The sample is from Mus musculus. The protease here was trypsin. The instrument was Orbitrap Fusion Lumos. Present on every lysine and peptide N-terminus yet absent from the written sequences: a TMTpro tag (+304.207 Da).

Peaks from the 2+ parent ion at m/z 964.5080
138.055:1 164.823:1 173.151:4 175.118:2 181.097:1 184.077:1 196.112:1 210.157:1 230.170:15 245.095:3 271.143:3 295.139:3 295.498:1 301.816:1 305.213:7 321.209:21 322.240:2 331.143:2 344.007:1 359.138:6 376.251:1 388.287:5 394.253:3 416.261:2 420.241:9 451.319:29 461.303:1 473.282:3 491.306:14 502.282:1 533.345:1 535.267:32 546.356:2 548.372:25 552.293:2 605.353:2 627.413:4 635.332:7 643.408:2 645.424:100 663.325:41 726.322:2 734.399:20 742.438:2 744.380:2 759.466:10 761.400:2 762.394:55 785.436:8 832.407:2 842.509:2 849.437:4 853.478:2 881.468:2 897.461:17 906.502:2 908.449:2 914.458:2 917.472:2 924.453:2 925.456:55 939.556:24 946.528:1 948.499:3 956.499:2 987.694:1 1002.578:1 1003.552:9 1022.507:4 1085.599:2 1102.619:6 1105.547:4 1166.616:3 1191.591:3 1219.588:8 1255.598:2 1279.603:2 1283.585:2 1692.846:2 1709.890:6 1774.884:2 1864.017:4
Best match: DDQVYPM(ox)NPPK - very strong
Error: +0.4 ppm | Explained intensity: 76% | Bonds covered: 10 of 10 | Source protein: Myosin-1 (Myh1, Q5SX40) | Protein positions: 74-84 | Organism: Mus musculus | Observed mass: 1927.001 Da | Residues whose order the peaks leave open: none
Peak labels: PM(ox) internal (245.095), intact tag (305.213), PM(ox)N internal (359.138), b1 (420.241), y1 (451.319), y6²⁺ (502.282), b2 (535.267), y2 (548.372), y3-H2O (627.413), a3 (635.332), y3 (645.424), b3 (663.325), a4 (734.399), y4-NH3 (742.438), b4-H2O (744.380), y4 (759.466), b4 (762.394), y5-CH4SO (842.509), a5 (897.461), y5 (906.502), b5 (925.456), y6-CH4SO (939.556), y6 (1003.552), b6 (1022.507), y7-CH4SO (1102.619), b7-CH4SO (1105.547), y7 (1166.616), b8-CH4SO (1219.588), a8 (1255.598), b8 (1283.585)